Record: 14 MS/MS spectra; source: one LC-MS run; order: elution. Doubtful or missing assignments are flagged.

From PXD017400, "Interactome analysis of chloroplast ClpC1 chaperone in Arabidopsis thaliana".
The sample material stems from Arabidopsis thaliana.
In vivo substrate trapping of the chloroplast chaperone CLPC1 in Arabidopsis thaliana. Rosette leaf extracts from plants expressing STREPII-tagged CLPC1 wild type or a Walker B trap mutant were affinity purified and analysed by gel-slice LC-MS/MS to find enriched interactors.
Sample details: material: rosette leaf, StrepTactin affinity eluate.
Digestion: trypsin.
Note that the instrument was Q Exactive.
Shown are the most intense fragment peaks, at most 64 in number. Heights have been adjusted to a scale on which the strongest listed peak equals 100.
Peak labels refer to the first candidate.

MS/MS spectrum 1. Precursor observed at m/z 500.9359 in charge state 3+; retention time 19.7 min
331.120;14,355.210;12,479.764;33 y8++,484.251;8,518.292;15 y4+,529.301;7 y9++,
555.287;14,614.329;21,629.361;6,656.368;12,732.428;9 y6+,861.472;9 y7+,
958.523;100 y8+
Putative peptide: IASGDVPETIEGK[Carbamidomethyl]K 25%; alternatively IASGDVPETIE[Carbamidomethyl]GKK 10%
Localization is not certain.

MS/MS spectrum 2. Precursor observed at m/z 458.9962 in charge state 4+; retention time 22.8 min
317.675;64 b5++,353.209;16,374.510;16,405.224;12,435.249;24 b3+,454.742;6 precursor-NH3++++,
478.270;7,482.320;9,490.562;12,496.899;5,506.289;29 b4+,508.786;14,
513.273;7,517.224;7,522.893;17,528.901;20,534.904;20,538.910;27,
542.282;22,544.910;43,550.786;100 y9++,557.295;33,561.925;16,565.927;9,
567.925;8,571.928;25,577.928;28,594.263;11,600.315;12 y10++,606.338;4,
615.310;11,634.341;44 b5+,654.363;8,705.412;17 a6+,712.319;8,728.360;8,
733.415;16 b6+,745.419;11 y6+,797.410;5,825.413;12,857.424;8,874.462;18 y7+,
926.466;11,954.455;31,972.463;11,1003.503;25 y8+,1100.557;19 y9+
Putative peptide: [Formyl]-LRHAQVPEEARELEK 80%

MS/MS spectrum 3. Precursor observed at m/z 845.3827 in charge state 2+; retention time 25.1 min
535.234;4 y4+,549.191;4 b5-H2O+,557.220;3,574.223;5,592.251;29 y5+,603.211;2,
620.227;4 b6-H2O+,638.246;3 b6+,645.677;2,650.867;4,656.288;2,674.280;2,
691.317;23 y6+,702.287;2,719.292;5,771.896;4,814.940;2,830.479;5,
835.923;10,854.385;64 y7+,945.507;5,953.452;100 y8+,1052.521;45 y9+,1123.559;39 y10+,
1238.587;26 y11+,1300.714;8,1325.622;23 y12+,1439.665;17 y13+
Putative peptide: YSNSDAVVYVGC[Carbamidomethyl]GE[Methyl]R 70%; alternatively YSNSDAVVYVGC[Carbamidomethyl]GER[Methyl] 15%
Localization is not certain.

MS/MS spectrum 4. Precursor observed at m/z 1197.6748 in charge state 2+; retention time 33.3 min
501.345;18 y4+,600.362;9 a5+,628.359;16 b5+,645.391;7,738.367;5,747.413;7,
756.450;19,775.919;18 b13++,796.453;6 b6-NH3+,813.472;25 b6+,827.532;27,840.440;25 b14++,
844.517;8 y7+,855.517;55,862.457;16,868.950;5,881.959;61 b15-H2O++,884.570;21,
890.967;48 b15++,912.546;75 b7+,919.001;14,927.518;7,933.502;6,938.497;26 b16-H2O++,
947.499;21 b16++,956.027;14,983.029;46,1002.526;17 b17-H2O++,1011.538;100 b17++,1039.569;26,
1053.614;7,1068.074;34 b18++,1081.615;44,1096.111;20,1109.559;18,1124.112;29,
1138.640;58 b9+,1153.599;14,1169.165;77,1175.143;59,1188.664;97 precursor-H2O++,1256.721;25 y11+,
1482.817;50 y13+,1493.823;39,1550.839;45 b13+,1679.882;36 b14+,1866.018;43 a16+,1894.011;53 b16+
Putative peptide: RFQPVK[Carbamidomethyl]VPEPTVDETIQILK 75%

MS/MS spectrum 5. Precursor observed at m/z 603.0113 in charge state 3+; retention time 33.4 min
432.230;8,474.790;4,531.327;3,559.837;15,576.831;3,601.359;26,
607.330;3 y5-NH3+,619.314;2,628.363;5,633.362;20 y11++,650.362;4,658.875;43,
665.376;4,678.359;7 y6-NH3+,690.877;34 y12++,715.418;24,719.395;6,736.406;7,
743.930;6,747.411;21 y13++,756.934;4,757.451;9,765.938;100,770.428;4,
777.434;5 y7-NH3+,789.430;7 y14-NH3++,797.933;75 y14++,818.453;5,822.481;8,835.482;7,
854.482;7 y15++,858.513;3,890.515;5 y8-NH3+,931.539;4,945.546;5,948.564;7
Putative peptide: VITLDM[Carbamidomethyl]GLLVAGTKYR 30%; alternatively VITLDMGLLVAGTK[Carbamidomethyl]YR 5%
Localization is not certain.

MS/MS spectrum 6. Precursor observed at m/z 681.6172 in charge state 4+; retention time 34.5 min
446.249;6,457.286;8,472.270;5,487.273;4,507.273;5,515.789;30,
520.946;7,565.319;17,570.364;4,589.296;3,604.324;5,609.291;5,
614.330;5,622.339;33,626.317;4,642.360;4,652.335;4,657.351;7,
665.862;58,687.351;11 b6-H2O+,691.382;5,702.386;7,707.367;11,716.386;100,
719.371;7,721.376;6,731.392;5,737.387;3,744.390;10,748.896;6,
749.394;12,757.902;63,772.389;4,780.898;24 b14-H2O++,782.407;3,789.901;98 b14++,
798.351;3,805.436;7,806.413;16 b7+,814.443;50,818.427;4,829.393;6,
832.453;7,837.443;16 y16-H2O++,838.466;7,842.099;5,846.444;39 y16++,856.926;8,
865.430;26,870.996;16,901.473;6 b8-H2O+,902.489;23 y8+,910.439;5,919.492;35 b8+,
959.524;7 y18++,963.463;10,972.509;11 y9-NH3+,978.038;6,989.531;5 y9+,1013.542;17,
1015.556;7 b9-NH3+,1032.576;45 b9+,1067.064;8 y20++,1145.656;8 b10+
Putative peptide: TVDFKNTLLIMTSNVGSSVIEK[Carbamidomethyl]GGR 20%; alternatively TVDFKNTLLIM[Carbamidomethyl]TSNVGSSVIEKGGR 10%; alternatively TVDFKNTLLIMTSNVGSSVIE[Carbamidomethyl]KGGR 10%
Localization is not certain.

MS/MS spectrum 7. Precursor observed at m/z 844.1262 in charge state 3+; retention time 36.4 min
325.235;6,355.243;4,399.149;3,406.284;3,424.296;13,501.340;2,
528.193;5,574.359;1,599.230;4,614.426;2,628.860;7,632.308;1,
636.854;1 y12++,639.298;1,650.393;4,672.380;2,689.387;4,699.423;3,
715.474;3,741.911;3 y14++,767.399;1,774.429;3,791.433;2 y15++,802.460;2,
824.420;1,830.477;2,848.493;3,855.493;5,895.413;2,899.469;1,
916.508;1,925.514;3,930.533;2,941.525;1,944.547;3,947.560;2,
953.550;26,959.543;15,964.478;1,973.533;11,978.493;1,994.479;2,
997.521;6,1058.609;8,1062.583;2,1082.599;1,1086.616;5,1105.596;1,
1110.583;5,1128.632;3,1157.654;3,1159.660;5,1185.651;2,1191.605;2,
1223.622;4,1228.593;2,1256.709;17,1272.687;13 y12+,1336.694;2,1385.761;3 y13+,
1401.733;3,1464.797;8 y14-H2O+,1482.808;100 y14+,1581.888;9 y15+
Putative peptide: IESRPNHNVPIRLVDEANVGTAK isolated at M+1 40%

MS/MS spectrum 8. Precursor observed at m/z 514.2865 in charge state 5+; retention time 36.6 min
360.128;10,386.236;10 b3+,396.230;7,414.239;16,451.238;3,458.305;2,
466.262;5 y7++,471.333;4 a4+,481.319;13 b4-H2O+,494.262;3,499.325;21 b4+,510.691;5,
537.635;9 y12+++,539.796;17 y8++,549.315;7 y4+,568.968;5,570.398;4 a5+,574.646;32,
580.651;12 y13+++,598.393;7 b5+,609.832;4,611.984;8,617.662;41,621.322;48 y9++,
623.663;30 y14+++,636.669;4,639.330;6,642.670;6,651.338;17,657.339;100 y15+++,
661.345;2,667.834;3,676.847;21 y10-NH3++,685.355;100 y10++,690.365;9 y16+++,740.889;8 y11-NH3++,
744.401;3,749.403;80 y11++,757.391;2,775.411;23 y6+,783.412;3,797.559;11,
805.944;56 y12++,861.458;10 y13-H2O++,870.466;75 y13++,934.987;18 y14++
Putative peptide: [Carbamidomethyl]-IKSLVTEELKQYFRPEFLNR 40%; alternatively IK[Carbamidomethyl]SLVTEELKQYFRPEFLNR 30%
Localization is not certain.

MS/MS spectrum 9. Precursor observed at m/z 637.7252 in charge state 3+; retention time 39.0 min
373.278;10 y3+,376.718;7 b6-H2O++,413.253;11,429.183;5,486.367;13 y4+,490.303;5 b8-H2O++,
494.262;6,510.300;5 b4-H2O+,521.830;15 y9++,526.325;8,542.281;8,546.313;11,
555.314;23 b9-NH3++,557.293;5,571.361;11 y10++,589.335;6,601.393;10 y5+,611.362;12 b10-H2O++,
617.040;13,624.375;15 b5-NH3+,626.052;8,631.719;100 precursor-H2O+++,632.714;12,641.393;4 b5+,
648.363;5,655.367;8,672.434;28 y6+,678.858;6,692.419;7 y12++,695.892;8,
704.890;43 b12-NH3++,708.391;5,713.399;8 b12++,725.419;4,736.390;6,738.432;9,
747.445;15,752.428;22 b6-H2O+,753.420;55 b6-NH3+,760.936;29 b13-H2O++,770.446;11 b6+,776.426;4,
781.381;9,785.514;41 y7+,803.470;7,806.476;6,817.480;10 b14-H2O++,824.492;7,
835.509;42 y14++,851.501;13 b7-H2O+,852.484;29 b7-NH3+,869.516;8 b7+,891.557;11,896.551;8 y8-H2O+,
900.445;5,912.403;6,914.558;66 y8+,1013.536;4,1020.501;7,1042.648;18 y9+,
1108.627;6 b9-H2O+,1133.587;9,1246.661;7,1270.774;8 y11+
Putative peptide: QLTK[Carbamidomethyl]LEVKEIADILLK 70%

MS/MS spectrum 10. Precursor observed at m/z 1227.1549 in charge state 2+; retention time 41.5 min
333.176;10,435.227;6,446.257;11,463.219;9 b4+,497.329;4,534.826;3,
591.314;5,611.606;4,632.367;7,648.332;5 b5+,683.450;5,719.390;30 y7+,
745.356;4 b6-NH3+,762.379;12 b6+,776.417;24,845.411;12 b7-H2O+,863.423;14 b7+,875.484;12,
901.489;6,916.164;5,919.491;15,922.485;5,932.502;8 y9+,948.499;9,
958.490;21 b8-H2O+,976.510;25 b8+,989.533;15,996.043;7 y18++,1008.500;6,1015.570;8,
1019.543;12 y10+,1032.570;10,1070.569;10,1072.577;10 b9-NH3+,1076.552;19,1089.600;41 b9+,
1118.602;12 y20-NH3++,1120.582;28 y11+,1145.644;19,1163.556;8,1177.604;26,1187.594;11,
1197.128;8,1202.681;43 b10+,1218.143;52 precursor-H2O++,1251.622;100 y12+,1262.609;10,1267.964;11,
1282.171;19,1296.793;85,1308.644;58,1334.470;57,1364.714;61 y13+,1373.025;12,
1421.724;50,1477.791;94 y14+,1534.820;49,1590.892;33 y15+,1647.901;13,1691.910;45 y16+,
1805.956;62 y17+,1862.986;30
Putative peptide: TVDFK[Carbamidomethyl]NTLLIMTSNVGSSVIEK 75%

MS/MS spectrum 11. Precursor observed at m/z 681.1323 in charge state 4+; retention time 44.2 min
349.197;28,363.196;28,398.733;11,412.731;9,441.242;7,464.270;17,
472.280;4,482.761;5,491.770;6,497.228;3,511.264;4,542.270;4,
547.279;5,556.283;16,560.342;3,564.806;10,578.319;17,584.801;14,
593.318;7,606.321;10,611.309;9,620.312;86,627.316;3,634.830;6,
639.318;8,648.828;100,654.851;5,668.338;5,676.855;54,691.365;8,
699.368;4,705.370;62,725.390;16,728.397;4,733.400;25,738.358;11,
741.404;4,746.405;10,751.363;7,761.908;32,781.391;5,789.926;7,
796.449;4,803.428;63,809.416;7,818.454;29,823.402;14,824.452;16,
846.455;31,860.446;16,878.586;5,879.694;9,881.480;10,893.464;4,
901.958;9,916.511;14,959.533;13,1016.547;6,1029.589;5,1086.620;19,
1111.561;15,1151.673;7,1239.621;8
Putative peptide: no reliable match

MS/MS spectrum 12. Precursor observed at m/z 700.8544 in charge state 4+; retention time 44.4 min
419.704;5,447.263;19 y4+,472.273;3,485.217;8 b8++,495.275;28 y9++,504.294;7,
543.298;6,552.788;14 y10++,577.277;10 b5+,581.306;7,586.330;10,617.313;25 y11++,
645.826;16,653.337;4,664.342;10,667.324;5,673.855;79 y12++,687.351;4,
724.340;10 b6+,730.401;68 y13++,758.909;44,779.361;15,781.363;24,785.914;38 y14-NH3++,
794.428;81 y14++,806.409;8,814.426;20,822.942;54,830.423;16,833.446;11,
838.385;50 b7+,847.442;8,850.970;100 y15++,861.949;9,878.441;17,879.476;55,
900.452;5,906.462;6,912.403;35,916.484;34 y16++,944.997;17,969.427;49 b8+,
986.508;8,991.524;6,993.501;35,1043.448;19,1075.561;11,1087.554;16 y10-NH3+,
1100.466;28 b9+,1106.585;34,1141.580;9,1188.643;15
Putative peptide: AH[Carbamidomethyl]PDVFNMMLQILEDGRLTDSKGR 35%; alternatively AHPD[Carbamidomethyl]VFNMMLQILEDGRLTDSKGR 20%; alternatively [Carbamidomethyl]-AHPDVFNMMLQILEDGRLTDSKGR 10%
Localization is not certain.

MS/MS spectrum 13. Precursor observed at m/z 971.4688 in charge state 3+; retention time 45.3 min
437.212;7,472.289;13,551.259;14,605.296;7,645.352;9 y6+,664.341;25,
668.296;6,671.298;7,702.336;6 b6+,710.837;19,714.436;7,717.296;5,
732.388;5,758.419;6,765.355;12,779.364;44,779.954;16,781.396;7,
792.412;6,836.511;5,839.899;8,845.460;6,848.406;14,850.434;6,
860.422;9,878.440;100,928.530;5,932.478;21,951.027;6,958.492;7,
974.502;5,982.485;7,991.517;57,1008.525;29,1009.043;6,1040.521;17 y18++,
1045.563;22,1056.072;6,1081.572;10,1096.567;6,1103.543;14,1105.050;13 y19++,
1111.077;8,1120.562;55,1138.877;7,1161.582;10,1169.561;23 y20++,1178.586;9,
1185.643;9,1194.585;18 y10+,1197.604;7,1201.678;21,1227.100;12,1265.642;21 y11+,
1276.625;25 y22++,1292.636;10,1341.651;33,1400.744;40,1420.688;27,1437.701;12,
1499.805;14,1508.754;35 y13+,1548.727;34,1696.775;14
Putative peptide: TQETLEEGC[Carbamidomethyl]QLIDKAWESFGDVQVK isolated at M+2 90%
Elemental formula: C126H196N32O45S | Protein: Succinate dehydrogenase [ubiquinone] flavoprotein subunit 1, mitochondrial (SDH1-1, O82663) | Residues: 518-542 | Species: Arabidopsis thaliana

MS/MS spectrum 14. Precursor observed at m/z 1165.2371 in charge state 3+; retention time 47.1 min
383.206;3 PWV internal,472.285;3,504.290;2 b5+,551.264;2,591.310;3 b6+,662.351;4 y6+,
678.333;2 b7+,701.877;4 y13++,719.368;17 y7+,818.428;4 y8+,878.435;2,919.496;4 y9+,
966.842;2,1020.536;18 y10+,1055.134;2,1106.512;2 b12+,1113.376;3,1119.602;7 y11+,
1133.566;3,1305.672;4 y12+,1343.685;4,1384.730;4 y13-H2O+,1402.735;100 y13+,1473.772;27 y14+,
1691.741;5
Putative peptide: GIFVSSSAGNEGPN[Deamidated]GMSVTNLAPWVTTVGASTIDR 75%; alternatively GIFVSSSAGNEGPNGMSVTN[Deamidated]LAPWVTTVGASTIDR 10%
Protein: Subtilisin-like protease SBT1.6 (SBT1.6, O49607) | Residues: 302-336 | Species: Arabidopsis thaliana